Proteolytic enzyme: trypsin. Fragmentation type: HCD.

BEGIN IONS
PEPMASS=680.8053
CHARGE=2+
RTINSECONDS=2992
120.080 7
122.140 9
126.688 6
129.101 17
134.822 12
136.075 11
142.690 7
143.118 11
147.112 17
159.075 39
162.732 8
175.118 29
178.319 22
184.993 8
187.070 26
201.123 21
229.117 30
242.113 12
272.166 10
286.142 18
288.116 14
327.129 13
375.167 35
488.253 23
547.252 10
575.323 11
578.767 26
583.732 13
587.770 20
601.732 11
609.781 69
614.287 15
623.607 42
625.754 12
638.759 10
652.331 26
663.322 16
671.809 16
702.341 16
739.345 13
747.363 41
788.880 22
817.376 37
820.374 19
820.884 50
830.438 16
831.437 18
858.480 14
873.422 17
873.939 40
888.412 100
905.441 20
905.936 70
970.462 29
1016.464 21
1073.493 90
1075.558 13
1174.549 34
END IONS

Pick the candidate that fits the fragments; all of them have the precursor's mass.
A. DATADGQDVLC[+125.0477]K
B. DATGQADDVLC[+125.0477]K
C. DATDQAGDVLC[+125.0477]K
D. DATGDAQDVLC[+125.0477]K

Selected: B, DATGQADDVLC[+125.0477]K. How many b and y ions does each candidate match? 9 for A, 12 for B, 9 for C and 10 for D.

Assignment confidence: secure
Ions assigned: 129.10 y1-H2O; 147.11 y1; 159.08 a2; 187.07 b2; 288.12 b3; 327.13 b4-H2O; 375.17 y2; 488.25 y3; 578.77 y10-H2O²⁺; 587.77 y10²⁺; 614.29 y11-H2O²⁺; 671.81 precursor-H2O²⁺; 702.34 y5; 817.38 y6; 888.41 y7; 1016.46 y8; 1073.49 y9; 1174.55 y10